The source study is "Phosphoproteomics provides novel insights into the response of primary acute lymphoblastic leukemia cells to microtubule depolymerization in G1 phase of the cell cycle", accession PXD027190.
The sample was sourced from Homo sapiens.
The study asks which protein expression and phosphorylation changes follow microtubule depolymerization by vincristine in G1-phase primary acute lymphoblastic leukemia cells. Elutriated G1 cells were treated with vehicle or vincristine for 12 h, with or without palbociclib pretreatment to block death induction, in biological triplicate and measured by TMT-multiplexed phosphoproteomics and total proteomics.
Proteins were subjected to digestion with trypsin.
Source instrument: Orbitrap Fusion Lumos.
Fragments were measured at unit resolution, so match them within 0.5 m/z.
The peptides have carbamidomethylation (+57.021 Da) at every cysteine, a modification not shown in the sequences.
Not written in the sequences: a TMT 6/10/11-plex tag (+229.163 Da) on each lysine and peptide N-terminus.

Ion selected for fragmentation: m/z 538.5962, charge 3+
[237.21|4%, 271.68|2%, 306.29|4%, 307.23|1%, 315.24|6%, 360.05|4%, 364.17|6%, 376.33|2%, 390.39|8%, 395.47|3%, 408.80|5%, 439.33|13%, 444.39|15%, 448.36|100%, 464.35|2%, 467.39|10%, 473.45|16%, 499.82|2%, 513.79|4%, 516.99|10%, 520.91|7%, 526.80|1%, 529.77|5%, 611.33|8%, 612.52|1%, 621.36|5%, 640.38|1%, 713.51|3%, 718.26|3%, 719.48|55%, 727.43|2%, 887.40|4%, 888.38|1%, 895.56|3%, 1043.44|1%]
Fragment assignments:
376.33: y1
473.45: y2
237.21: y2^2
640.38: y3
727.43: y4
895.56: y6
448.36: y6^2
719.48: b5
408.80: b6^2
887.40: b7
444.39: b7^2
315.24: y4-98^2
621.36: b5-98
395.47: b7-98^2
888.38: b7 13C
Interpretation: GPS[+79.9663]PAPASS[+79.9663]PK (confident)
Mods: phosphorylation on S3 and phosphorylation on S9
Chemical formula: C59[13C]8H112N14[15N]2O25P2
Explained intensity: 70%
Cleavages seen: 6 of 10
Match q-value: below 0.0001
Protein match: Splicing factor, arginine/serine-rich 19 (SCAF1, Q9H7N4)
Position in protein: 717-727
Taxon: Homo sapiens
Neutral mass: 1612.767 Da